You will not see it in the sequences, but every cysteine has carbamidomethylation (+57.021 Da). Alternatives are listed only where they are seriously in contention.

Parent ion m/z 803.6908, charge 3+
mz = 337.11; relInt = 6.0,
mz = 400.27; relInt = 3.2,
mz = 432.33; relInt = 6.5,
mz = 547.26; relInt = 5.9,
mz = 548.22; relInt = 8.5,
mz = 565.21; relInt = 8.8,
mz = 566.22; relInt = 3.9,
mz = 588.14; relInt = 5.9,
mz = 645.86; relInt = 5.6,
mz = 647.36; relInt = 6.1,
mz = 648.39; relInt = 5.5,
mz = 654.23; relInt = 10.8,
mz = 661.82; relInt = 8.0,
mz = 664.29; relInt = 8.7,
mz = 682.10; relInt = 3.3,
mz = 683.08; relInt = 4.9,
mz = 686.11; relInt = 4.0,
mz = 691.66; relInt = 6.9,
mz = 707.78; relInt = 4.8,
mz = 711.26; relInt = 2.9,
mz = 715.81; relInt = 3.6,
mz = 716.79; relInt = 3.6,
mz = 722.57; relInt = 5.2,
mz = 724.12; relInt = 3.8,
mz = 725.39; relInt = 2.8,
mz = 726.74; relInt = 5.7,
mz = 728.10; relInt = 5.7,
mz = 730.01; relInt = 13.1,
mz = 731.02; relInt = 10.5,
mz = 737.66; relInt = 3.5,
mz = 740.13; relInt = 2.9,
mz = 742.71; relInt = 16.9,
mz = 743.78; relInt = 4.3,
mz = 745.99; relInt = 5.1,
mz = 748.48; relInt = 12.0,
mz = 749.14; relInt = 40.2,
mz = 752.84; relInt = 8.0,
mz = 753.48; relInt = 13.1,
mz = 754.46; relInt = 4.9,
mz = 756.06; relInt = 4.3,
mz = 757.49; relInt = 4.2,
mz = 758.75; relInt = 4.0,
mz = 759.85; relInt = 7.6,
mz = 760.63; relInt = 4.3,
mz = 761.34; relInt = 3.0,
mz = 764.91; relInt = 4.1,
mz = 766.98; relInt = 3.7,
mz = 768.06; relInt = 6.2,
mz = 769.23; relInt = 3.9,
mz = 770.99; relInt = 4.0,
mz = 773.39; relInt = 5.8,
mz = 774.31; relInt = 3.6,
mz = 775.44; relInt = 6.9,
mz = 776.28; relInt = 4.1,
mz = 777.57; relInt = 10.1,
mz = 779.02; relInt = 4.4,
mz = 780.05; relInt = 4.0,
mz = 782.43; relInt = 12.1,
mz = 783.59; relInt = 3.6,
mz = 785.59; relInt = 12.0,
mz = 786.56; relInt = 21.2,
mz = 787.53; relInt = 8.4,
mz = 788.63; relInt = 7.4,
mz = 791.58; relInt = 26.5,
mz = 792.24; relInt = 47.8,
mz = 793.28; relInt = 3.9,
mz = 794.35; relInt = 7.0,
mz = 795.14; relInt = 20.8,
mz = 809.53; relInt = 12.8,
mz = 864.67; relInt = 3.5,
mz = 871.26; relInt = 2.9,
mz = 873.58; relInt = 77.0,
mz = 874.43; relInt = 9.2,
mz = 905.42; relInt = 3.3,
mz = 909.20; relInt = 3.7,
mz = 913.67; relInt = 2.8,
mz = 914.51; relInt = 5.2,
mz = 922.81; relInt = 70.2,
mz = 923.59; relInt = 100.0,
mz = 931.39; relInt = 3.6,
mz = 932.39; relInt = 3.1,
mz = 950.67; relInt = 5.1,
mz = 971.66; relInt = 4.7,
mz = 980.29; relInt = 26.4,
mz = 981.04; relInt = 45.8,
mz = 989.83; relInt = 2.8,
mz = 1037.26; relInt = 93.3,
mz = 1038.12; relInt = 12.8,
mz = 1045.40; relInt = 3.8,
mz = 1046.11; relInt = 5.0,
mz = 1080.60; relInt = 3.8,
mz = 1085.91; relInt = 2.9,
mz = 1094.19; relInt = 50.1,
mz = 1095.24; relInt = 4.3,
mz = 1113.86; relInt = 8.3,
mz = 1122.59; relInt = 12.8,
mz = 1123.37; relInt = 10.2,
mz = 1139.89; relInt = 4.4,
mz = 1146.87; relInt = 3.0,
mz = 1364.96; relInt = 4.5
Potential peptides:
#1 LSAHCSCDSRDNTLQVDINGF [0.99]
Error: +0.9 ppm; Matched intensity: 46%; Protein's organism: Homo sapiens; Stretches of unproven order: L1-D8, S9-T13
Annotated peaks:
| m/z | ion |
|---|---|
| 1037.26 | b18++ |
| 873.58 | b15++ |
| 922.81 | b16++ |
| 1094.19 | b19++ |
| 792.24 | y7 |
| 749.14 | b20+++ |
| 980.29 | b17++ |
| 730.01 | b19+++ |
| 1122.59 | b20++ |
| 809.53 | b14++ |
| 654.23 | b17+++ |
| 565.21 | y5 |
| 664.29 | y6 |
| 548.22 | y5-NH3 |
| 1113.86 | b20-H2O++ or b20-NH3++ |
| 752.84 | b13++ |
| 337.11 | y3 |
| 547.26 | y5-H2O |
| 793.28 | y7 M+1 |
| 566.22 | y5 M+1 |
| 931.39 | b8 |
| 905.42 | y8 |

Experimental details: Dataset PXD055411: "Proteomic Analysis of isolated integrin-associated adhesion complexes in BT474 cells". Sampled organism(s): Homo sapiens. The instrument used was LTQ FT. Fragments were measured at unit resolution, so match them within 0.5 m/z.